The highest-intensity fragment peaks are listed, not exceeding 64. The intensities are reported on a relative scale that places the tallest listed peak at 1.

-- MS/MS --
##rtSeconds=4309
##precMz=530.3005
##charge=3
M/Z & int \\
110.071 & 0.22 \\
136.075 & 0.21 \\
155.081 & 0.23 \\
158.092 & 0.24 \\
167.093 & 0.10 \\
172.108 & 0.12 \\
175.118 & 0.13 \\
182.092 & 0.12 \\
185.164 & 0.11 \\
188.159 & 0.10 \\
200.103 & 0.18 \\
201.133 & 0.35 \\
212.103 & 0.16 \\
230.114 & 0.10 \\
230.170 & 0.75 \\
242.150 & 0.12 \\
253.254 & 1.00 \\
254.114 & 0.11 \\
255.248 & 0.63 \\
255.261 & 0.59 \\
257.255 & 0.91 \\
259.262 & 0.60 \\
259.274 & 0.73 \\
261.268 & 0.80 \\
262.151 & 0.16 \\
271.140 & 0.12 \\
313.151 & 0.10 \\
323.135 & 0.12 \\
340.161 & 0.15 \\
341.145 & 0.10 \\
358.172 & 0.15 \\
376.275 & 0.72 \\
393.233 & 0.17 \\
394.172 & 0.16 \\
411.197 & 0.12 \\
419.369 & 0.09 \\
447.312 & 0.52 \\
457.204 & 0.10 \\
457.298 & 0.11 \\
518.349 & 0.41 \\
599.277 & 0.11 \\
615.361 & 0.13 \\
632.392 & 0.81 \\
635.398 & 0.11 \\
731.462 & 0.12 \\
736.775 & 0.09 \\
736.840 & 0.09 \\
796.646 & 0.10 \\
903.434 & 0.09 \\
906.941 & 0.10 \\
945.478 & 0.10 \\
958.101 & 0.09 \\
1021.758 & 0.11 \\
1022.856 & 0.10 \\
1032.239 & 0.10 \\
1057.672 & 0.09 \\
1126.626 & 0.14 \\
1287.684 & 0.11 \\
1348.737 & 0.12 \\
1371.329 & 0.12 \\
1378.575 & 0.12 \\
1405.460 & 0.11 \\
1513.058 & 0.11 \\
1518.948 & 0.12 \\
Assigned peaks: 632.392 y4+ | 230.170 tag ion | 376.275 y1+ | 447.312 y2+ | 518.349 y3+ | 200.103 b2+ | 212.103 internal-AAS-H2O | 340.161 b4-H2O+ | 358.172 b4+ | 615.361 y4-NH3+ | 411.197 b5-H2O+ | 731.462 y5+ | 271.140 b3+ | 172.108 a2+ | 182.092 b2-H2O+ | 254.114 b3-NH3+ | 599.277 b7-H2O+ | 230.114 internal-AAS | 341.145 b4-NH3+
Proposed sequence: QAASASTQLVNAAK(+229.16), confident, 99%
Formula: C64[13C]4H118N19[15N]O23
Calculated monoisotopic mass: 1587.8783 Da
Mass error: +0.8 ppm
Protein: Talin (MGAL_10B081162, A0A8B6F0P5)
Residues: 937-950

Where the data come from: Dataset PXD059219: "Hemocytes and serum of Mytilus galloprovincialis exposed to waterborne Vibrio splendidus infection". The specimen is from Mytilus galloprovincialis. Sample conditions: run type: fraction series; material: hemocytes; tmt mix: 5 control and 5 Vibrio splendidus infected pools; fraction: high pH fraction 3. The digest was prepared with trypsin. Instrument for these spectra: LTQ Orbitrap Elite.